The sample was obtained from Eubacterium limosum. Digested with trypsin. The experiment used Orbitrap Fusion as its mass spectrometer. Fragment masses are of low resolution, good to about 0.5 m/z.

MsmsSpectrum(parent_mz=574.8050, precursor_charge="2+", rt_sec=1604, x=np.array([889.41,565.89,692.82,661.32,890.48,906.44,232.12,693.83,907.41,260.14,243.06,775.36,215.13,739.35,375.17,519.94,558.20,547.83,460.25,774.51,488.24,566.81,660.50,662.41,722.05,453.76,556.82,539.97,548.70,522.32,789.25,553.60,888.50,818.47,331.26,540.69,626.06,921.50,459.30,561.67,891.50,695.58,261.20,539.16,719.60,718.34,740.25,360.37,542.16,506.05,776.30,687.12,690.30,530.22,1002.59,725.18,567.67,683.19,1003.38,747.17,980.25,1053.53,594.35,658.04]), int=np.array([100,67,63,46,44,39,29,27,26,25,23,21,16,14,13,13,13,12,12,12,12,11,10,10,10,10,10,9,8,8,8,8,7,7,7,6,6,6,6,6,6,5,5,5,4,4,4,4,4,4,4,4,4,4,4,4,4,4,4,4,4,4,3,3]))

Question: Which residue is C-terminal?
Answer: K, lysine.

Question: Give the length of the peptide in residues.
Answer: The peptide has 11 residues.

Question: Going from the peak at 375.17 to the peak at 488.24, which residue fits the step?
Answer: Observed 113.07, residue mass 113.08, matched to leucine or isoleucine (L/I).

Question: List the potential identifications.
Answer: C(+57.02)VDISTAAALK
Estimated probability: 99%

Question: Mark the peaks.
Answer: y3+ 331.26, y7+ 661.32, y8+ 774.51, b3+ 375.17, b4+ 488.24, b8+ 818.47, b10+ 1002.59, a2+ 232.12, a4+ 460.25, b2-NH3+ or y2-NH3+ 243.06, b2+ or y2+ 260.14, y9+ or b9+ 889.41, precursor-H2O++ 565.89, y7+ isotope 662.41

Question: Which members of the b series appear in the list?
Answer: b3, b4, b8 and b10.

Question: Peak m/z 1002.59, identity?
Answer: m/z 1002.59 is assigned as b10+, that is, the first 10 residues (CVDISTAAAL), charge 1+.

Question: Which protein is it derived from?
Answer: Putative K(+)-stimulated pyrophosphate-energized sodium pump (hppA, A0AAC9W1P5), residues 534 to 544; the same sequence is also encoded elsewhere (other genes: 1).

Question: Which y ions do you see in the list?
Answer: y3, y7 and y8.